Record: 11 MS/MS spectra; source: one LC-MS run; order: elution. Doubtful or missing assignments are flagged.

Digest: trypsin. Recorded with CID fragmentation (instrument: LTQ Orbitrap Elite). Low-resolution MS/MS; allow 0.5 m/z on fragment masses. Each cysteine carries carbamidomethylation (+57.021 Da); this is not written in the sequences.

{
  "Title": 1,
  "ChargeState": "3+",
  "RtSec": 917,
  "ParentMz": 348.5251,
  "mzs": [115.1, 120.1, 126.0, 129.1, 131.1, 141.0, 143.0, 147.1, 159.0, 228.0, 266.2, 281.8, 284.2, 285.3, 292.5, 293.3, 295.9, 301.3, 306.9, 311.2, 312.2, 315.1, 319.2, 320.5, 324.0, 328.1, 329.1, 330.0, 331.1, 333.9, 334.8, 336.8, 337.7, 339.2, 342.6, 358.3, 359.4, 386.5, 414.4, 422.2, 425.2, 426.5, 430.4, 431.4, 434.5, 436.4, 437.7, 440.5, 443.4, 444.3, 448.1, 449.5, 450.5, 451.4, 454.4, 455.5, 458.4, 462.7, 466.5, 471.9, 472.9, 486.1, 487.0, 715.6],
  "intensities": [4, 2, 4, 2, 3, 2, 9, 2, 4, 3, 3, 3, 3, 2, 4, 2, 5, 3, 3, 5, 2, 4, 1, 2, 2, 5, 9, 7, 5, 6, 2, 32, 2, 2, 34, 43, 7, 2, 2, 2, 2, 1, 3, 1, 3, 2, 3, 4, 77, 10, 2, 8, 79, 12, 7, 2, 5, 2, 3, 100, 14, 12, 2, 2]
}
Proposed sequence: TGK[Acetyl]GGFK[Acetyl]HK
Probability correct: 90%
Matched peaks:
471.9  y8^2+
443.4  y7^2+ or b5
358.3  y6^2+
342.6  precursor-18^3+
329.1  b3
143.0  y2^2+
449.5  b8^2+
454.4  y3
311.2  b3-18
131.1  a2
266.2  y2-18
284.2  y2
120.1  Imm-F
455.5  y3 isotope

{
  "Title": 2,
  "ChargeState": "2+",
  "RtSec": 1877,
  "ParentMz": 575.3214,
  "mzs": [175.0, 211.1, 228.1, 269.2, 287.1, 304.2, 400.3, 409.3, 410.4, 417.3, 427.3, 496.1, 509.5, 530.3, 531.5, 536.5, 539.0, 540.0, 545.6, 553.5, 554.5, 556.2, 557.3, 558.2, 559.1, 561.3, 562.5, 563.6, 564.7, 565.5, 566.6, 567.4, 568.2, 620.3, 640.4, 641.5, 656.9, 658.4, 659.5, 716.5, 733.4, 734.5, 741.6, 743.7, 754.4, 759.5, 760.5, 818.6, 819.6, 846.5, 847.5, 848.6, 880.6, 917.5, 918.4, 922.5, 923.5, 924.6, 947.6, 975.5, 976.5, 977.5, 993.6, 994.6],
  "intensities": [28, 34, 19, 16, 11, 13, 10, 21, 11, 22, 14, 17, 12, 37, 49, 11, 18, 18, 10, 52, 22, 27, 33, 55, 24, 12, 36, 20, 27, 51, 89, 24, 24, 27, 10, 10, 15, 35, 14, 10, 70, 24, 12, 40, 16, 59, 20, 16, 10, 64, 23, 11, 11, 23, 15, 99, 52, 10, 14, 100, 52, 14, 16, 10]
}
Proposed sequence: ARYTQLIER
Probability correct: 99%
Matched peaks:
975.5  b8
922.5  y7
566.6  precursor-18^2+
733.4  b6
846.5  b7
759.5  y6
976.5  b8 isotope
923.5  y7 isotope
530.3  y4
658.4  y5
211.1  b2-17
175.0  y1
620.3  b5
734.5  b6 isotope
847.5  b7 isotope
417.3  y3
760.5  y6 isotope
228.1  b2
540.0  y8^2+
659.5  y5 isotope
304.2  y2
287.1  y2-17
640.4  y5-18

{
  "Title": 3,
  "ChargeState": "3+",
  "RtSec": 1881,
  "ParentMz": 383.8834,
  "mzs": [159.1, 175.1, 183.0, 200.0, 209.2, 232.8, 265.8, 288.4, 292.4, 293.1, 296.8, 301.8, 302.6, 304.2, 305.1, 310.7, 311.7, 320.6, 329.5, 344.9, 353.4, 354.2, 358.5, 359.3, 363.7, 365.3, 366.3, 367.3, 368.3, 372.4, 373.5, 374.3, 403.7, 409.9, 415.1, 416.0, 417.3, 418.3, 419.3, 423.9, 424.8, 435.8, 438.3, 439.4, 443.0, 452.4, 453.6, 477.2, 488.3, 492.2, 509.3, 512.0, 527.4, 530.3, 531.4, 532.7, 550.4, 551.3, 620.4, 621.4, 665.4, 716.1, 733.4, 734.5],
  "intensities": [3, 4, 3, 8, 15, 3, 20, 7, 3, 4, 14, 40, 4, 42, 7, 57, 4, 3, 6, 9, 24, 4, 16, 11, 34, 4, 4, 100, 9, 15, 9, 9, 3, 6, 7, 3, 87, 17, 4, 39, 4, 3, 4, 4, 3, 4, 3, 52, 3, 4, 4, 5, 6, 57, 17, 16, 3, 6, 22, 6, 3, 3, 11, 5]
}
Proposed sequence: ARYTQLIER
Probability correct: 99%
Matched peaks:
367.3  b6^2+
417.3  y3
530.3  y4
310.7  b5^2+
304.2  y2
301.8  b5-18^2+
423.9  b7^2+
620.4  b5
265.8  y4^2+
418.3  y3 isotope
531.4  y4 isotope
209.2  y3^2+
733.4  b6
374.3  b3-17
621.4  b5 isotope
734.5  b6 isotope
492.2  b4
175.1  y1
488.3  b8^2+

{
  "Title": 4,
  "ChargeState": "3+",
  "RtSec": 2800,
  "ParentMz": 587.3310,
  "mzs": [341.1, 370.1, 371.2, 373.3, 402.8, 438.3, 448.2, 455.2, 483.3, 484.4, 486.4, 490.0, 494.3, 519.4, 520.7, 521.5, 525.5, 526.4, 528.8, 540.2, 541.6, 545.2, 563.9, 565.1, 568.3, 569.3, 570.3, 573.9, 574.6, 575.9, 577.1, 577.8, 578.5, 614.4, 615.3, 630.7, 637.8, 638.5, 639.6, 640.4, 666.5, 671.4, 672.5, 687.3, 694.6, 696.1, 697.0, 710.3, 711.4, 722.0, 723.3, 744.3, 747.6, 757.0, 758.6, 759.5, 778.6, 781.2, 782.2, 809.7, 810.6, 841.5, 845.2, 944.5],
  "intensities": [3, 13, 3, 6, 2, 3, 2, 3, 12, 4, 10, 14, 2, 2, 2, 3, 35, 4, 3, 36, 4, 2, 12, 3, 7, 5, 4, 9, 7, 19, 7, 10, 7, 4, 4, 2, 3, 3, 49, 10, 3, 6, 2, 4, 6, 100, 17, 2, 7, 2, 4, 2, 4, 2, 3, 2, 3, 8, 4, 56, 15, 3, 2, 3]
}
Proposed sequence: AAGK[Acetyl]LLDAHK[Acetyl]GQLPTR
Probability correct: 90%
Matched peaks:
696.1  y12^2+
809.7  y14^2+
639.6  y11^2+
540.2  y14^3+
525.5  y9^2+
490.0  y8^2+
370.1  b4
563.9  y15^3+
483.3  b5
486.4  y4
573.9  b11^2+ or y10-18^2+
711.4  b7
373.3  y3
671.4  y6
614.4  y5
484.4  b5 isotope
841.5  y7
371.2  b4 isotope
672.5  y6 isotope

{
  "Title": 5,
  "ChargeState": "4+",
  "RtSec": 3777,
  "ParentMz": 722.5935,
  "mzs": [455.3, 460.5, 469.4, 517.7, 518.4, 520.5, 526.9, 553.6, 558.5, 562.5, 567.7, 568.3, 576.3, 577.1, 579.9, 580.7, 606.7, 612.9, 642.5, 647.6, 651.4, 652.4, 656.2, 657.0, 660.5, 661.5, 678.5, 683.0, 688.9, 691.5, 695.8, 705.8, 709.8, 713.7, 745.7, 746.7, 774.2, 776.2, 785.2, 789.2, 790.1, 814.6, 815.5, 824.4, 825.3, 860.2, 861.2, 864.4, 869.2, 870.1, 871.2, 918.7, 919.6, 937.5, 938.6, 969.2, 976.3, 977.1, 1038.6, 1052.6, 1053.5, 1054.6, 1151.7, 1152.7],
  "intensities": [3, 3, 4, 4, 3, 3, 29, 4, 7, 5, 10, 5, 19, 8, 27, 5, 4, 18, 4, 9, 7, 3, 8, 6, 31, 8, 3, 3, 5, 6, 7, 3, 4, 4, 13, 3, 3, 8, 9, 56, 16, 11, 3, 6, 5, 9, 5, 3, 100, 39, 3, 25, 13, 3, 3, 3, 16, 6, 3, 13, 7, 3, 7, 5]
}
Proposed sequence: STVGHDLNLDVCSK[Acetyl]CHPFFTGK[Acetyl]QR
Probability correct: 40%
Alternative assignments: other (confidence 60%)
Matched peaks:
869.2  y13^2+
789.2  y12^2+
660.5  y10^2+
526.9  b10^2+
579.9  y13^3+
918.7  y14^2+
576.3  b11^2+
612.9  y14^3+
976.3  y15^2+
745.7  y11^2+
1052.6  b10
785.2  b14^2+
656.2  b12^2+
1053.5  b10 isotope
824.4  b8
937.5  b9

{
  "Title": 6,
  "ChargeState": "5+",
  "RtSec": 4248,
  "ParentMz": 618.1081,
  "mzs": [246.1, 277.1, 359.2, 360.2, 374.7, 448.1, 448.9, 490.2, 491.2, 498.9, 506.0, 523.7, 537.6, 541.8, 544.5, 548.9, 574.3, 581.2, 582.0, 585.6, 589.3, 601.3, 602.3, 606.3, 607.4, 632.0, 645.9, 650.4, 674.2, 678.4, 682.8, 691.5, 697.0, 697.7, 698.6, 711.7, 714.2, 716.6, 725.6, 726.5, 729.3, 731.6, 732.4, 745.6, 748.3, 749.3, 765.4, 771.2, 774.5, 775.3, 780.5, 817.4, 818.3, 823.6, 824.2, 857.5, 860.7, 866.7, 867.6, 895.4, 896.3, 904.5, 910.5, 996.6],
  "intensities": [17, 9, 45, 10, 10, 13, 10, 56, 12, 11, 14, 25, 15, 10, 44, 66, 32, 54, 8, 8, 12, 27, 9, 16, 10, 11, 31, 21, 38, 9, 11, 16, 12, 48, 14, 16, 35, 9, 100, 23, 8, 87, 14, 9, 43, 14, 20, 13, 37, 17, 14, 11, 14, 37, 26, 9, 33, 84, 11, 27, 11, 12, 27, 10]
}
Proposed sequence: no confident match

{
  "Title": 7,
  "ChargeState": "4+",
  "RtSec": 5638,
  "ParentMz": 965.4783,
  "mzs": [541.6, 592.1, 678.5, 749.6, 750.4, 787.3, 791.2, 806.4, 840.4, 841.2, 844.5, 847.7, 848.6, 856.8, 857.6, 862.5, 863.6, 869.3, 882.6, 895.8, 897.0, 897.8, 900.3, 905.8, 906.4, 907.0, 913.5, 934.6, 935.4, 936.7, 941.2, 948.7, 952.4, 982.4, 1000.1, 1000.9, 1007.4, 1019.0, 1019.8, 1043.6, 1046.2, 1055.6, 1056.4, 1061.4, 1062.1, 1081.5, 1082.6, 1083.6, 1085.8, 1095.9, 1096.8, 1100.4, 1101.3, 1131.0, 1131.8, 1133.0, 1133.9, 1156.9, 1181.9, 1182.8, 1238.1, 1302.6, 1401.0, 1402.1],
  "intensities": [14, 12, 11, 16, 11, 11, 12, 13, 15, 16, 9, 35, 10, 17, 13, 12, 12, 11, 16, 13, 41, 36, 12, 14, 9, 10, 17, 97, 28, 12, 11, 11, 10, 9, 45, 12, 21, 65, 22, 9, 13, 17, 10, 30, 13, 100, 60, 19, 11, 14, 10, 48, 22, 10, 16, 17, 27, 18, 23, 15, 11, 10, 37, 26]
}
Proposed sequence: FLAETDQGPVPVEITAVEDDHVVVDGNHMLAGQNLK as its M+1 isotope
Probability correct: 85%
Alternative assignments: other (confidence 15%)
Matched peaks:
934.6  y26^3+
1019.0  y29^3+
1401.0  y26^2+
1061.4  y30^3+
1095.9  y20^2+
1046.2  y19^2+
862.5  b8
1238.1  y23^2+ or b35^3+
787.3  b7-18
1131.0  y21^2+
1302.6  y24^2+

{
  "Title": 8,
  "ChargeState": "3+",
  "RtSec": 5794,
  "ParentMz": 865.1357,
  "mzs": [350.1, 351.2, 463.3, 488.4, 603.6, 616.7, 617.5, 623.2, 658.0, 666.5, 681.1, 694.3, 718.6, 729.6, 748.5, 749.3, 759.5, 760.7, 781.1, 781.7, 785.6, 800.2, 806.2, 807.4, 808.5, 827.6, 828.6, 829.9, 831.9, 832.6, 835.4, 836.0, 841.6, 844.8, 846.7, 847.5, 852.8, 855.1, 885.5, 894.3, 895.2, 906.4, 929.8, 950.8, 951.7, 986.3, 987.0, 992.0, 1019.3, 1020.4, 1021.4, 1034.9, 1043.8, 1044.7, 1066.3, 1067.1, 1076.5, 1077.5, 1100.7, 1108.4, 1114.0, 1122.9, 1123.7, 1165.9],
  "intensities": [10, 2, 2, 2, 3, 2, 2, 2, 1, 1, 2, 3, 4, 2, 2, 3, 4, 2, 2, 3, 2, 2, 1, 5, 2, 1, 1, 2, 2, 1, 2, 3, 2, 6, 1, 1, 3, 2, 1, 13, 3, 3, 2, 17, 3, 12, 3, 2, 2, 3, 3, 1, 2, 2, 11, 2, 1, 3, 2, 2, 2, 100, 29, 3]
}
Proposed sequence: HLRPK[Acetyl]AMVSK[Acetyl]GDLGLVIACLPYA
Probability correct: 40%
Alternative assignments: other (confidence 60%)
Matched peaks:
1122.9  b20^2+
950.8  b17^2+
894.3  b16^2+
986.3  b18^2+
1066.3  b19^2+
350.1  y3
844.8  b15^2+
807.4  y7
759.5  b13^2+
694.3  y6
906.4  y8
808.5  y7 isotope
463.3  y4
623.2  y5
351.2  y3 isotope

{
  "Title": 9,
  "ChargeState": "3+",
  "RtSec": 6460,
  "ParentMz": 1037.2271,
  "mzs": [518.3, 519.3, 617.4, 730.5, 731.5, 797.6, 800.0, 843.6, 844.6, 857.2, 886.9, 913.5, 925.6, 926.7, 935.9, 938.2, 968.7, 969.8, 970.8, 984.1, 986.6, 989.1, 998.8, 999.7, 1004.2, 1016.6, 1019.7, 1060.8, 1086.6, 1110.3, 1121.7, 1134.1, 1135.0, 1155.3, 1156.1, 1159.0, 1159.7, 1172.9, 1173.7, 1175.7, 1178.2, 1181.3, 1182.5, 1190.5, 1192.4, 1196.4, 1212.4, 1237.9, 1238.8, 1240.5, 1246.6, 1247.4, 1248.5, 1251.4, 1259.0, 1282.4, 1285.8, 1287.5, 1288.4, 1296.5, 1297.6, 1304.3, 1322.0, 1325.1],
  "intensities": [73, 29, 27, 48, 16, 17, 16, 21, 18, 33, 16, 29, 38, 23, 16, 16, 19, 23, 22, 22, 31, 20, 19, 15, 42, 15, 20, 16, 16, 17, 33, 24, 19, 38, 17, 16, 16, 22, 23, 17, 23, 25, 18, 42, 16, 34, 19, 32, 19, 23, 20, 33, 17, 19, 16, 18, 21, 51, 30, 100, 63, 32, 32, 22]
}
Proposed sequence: SIEPLKVALQ[Deamidated]DAGLSVSDIDDVILVGGQTR
Probability correct: 30%
Alternative assignments: SIEPLKVALQDAGLSVSDIDDVILVGGQTR as its M+1 isotope (confidence 15%); other (confidence 55%)
Matched peaks (best match):
1296.5  b25^2+
518.3  y5
730.5  y7
1190.5  b23^2+
1247.4  b24^2+
519.3  y5 isotope
913.5  b18^2+ or y18-18^2+
617.4  y6
1134.1  b22^2+
969.8  b19^2+
1325.1  b26^2+
1285.8  y12 or y25^2+
843.6  y8
731.5  y7 isotope

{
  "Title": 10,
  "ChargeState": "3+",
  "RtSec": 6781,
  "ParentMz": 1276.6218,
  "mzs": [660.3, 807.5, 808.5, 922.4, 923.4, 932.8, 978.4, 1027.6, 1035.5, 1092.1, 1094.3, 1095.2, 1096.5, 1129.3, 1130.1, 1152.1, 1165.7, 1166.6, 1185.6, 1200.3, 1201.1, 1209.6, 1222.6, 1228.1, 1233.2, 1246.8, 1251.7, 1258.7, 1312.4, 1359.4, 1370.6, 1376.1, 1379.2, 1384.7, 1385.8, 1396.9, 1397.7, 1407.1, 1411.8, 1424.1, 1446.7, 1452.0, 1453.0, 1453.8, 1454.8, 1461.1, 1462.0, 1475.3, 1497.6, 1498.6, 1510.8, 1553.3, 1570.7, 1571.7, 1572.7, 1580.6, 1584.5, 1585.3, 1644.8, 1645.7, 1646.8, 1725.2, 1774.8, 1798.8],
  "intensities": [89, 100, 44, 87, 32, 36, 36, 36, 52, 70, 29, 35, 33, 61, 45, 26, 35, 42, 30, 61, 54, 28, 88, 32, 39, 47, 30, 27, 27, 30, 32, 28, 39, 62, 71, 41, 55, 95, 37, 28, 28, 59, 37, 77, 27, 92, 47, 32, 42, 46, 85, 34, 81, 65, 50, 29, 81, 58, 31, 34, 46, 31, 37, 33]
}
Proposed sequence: LTKGQEHALENYWPVMGVEFSEDMLDFPALFGR as its M+1 isotope
Probability correct: 85%
Alternative assignments: other (confidence 15%)
Matched peaks:
807.5  y7
660.3  y6
922.4  y8
1510.8  b26^2+
1570.7  b13
1584.5  b27^2+
1092.1  b19^2+
1571.7  b13 isotope
1384.7  b12
1129.3  y20^2+
1035.5  y9
1498.6  y13 isotope
808.5  y7 isotope
1497.6  y13
1166.6  y10
1396.9  b24^2+
978.4  b9 or b17^2+
1027.6  b18^2+
1165.7  b20^2+
1645.7  y14 isotope
1798.8  b31^2+
923.4  y8 isotope
1725.2  b30^2+
1644.8  y14

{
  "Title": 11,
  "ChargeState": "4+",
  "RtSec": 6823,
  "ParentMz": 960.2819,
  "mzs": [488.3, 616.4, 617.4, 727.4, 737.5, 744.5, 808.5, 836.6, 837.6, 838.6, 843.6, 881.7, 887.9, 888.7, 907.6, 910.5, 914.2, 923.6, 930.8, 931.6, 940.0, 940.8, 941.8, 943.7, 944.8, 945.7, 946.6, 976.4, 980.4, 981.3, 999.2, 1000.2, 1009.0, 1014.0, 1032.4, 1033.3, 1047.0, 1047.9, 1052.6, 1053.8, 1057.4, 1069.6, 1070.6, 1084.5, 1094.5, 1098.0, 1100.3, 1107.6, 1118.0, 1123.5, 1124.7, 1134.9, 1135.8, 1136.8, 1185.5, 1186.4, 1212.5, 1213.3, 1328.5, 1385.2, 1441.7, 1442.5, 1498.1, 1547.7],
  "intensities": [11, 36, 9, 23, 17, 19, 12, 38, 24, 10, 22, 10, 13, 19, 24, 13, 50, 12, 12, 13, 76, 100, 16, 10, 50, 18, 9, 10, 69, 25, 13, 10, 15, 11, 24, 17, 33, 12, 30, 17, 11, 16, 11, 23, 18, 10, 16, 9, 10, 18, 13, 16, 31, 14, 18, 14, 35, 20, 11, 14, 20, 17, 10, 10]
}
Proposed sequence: GKIDPILVPDPAQ[Deamidated]VAEMLAPVLTGNDLILVQGAGNIGK
Probability correct: 35%
Alternative assignments: GKIDPILVPDPAQVAEMLAPVLTGN[Deamidated]DLILVQGAGNIGK (confidence 25%); GKIDPILVPDPAQVAEMLAPVLTGNDLILVQGAGNIGK as its M+1 isotope (confidence 15%); other (confidence 25%)
Matched peaks (best match):
940.0  y19^2+
980.4  b19^2+
836.6  b8
616.4  y7
1032.4  y21^2+
837.6  b8 isotope
727.4  y8-17
843.6  y9
1441.7  b28^2+
744.5  y8
888.7  b17^2+
737.5  b7
1069.6  y11
1385.2  b27^2+
488.3  y5
1070.6  y11 isotope
1098.0  y22^2+
617.4  y7 isotope